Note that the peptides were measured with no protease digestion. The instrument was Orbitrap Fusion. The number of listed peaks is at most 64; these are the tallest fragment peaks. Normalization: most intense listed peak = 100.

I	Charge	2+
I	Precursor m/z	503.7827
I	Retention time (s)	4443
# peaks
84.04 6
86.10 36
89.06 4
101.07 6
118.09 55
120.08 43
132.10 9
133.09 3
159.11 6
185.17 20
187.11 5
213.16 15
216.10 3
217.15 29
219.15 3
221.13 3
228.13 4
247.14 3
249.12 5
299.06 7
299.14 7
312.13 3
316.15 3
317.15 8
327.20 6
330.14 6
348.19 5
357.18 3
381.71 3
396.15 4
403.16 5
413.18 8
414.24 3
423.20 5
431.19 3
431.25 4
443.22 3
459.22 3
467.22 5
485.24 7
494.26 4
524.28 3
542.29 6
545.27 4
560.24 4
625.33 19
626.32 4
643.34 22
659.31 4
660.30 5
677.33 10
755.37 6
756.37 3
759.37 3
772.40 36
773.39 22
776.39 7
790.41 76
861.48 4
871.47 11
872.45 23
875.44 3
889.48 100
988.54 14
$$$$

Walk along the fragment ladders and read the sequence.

Since the precursor at m/z 503.7827 has charge 2+, its neutral mass is 1005.551 Da.

b series, read from the N-terminus, beginning at a proton (1.007):
b2 213.16: +212.15 = tentatively L/I + V, order unknown
b3 327.20: +114.04 = N
b4 414.24: +87.04 = S
b5 542.29: +128.05 = Q
b6 643.34: +101.05 = T
b7 790.41: +147.07 = F
b8 889.48: +99.07 = V
From the last b ion to the whole peptide (MH+, less water): 99.07 = V

So far the sequence reads {212.15}NSQTFVV, with masses in place of the unread parts.

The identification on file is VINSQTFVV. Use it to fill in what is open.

212.15 Da is VI, whose residues add up to 212.152.
Calculated mass 1005.549 Da; observed 1005.551 Da.

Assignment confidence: 99%
Peak assignments: b8 at 889.48, b7 at 790.41, y1 at 118.09, Imm-F at 120.08, b7-18 at 772.40, Imm-L/I at 86.10, y2 at 217.15, b8-17 at 872.45, b7-17 at 773.39, b6 at 643.34, a2 at 185.17, b6-18 at 625.33, b2 at 213.16, b8-18 at 871.47, internal-SQT at 317.15, internal-SQT-18 at 299.14, y7-18 at 776.39, Imm-Q at 101.07, Imm-Q-17 at 84.04, internal-NSQ at 330.14, b3 at 327.20, b5 at 542.29, internal-TF at 249.12, internal-TFV at 348.19, internal-IN at 228.13, b6-17 at 626.32, a8 at 861.48, b5-18 at 524.28, internal-FV at 247.14, b4 at 414.24, internal-TF-28 at 221.13, internal-INSQ at 443.22, internal-FV-28 at 219.15, internal-NSQ-18 at 312.13, internal-SQ at 216.10, internal-NSQT at 431.19